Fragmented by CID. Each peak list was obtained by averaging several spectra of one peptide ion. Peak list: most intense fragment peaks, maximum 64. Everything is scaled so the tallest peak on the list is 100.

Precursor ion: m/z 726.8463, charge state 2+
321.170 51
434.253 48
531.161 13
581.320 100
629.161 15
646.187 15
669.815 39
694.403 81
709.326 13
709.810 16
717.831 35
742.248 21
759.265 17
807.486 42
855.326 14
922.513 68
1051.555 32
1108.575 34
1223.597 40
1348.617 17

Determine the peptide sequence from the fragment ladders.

For precursor m/z 726.8463 and charge 2+: neutral mass 1451.678 Da.

y ladder, read from the C-terminal end, beginning with water plus a proton (19.018):
y? 321.170: +302.152 = residues left unassigned
y? 434.253: +113.083 = L/I
y? 581.320: +147.067 = F
y? 694.403: +113.083 = L/I
y? 807.486: +113.083 = L/I
y? 922.513: +115.027 = D
y? 1051.555: +129.042 = E
y? 1108.575: +57.020 = G
y? 1223.597: +115.022 = perhaps D
The last y ion falls 229.09 short of MH+, which corresponds to a gap that could be D + N, or Q + T

b ladder from the N-terminus, baseline proton = 1.007:
b? 531.161: +530.154 = residues left unassigned
b? 646.187: +115.026 = D
b? 759.265: +113.078 = L/I

Putting the steps together: {229.09}{115.022}GEDLLFL{302.152}. This is not a full sequence. L stands for leucine or isoleucine, which have the same mass.

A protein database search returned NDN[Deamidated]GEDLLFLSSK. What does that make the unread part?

ND accounts for the 229.09 gap (calc. 229.070).
N[Deamidated] accounts for the 115.022 gap (calc. 115.027).
SSK accounts for the 302.152 gap (calc. 302.159).
Calculated mass 1451.678 Da; observed 1451.678 Da.

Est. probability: 0.95
Ion assignments:
321.170,y(3)
434.253,y(4)
531.161,b(5)
581.320,y(5)
629.161,b(6)-NH3
646.187,b(6)
669.815,y(12)^2
694.403,y(6)
717.831,parent-H2O^2
742.248,b(7)-NH3
759.265,b(7)
807.486,y(7)
855.326,b(8)-NH3
922.513,y(8)
1051.555,y(9)
1108.575,y(10)
1223.597,y(11)